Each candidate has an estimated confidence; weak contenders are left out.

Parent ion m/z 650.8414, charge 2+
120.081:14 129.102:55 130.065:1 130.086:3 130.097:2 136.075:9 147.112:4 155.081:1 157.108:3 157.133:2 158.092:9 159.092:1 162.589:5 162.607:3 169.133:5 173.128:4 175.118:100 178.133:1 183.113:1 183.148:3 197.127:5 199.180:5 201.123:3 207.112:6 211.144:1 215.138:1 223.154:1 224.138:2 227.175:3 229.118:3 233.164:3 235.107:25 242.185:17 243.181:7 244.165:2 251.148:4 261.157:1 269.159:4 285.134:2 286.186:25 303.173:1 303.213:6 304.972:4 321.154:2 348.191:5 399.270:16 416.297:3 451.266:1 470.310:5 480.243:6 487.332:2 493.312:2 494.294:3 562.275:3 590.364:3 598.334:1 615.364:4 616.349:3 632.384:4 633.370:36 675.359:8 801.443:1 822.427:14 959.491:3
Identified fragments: 120.081 (imm F); 157.108 (y1-H2O); 158.092 (y1-NH3); 175.118 (y1); 201.123 (a2); 229.118 (b2); 480.243 (y7²⁺); 562.275 (y4); 675.359 (y5); 822.427 (y6); 959.491 (y7)
First choice: IDLHFLQQMR
Chance of being right: 0.99
Calculated monoisotopic mass: 1299.6758 Da | Intensity explained: 34% | Backbone bonds with an ion: 6 of 9 | Organism: Mus musculus | Residues the ladder does not order: I1-D2, Q7-M9

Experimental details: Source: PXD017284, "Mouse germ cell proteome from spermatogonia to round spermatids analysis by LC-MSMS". This sample is of Mus musculus origin. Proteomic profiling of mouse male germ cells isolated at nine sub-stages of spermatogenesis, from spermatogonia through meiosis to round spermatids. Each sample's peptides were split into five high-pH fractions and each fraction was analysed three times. Conditions of this sample: material: male germ cells; fraction: fraction 5. Proteins were proteolysed with trypsin. Fragmentation was carried out by HCD, with Q Exactive HF as the instrument.